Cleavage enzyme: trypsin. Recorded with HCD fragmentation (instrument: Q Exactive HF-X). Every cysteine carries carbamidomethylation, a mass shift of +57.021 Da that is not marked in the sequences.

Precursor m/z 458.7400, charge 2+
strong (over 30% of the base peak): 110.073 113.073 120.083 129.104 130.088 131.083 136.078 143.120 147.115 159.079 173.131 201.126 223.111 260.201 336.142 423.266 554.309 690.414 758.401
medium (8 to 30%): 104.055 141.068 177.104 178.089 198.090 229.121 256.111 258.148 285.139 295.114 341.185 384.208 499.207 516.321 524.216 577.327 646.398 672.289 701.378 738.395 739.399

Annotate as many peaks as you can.
| m/z | ion |
|---|---|
| 147.115 | y1 |
| 758.401 | y6 |
| 136.078 | imm. Y |
| 131.083 | a2 |
| 120.083 | imm. F |
| 129.104 | y1-H2O |
| 554.309 | y4 |
| 130.088 | y1-NH3 |
| 159.079 | b2 |
| 423.266 | y3 |
| 260.201 | y2 |
| 336.142 | int(GFM) |
| 141.068 | b2-H2O |
| 104.055 | imm. M |
| 701.378 | y5 |
| 198.090 | b3-H2O |
| 499.207 | int(GFMY) |
| 295.114 | int(MY) |

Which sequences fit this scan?
GTGFMYLK (secure, 99%)

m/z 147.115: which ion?
Peak at m/z 147.115, assigned y1: the last residue (K), charge 1+.